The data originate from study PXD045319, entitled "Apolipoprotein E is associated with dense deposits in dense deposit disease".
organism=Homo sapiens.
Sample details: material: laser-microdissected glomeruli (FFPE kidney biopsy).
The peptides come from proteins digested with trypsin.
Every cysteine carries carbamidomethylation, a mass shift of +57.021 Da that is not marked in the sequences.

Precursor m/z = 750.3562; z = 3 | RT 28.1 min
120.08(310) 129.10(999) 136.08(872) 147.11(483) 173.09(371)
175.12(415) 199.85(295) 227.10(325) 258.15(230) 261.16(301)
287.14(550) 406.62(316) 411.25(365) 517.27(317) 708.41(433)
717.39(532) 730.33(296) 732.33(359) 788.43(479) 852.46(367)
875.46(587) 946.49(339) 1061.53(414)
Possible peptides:
1. TANLTGTDSPETDASASLQQNK: 90%
Chemical formula: C90H149N27O40; Monoisotopic mass: 2248.0455 Da; Precursor mass error: +0.6 ppm; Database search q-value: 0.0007; Protein's organism: Homo sapiens; Order not fixed by the main ion series: T1-A2, L4-T12, S17-L18
Assignments:
120.08(310)(unknown) 129.10(999)(y1-H2O) 136.08(872)(unknown) 147.11(483)(y1) 173.09(371)(b2)
175.12(415)(unknown) 199.85(295)(unknown) 227.10(325)(internal PE) 258.15(230)(unknown) 261.16(301)(y2)
287.14(550)(b3) 406.62(316)(unknown) 411.25(365)(unknown) 517.27(317)(y4) 708.41(433)(unknown)
717.39(532)(y6) 730.33(296)(unknown) 732.33(359)(unknown) 788.43(479)(y7) 852.46(367)(unknown)
875.46(587)(y8) 946.49(339)(y9) 1061.53(414)(y10)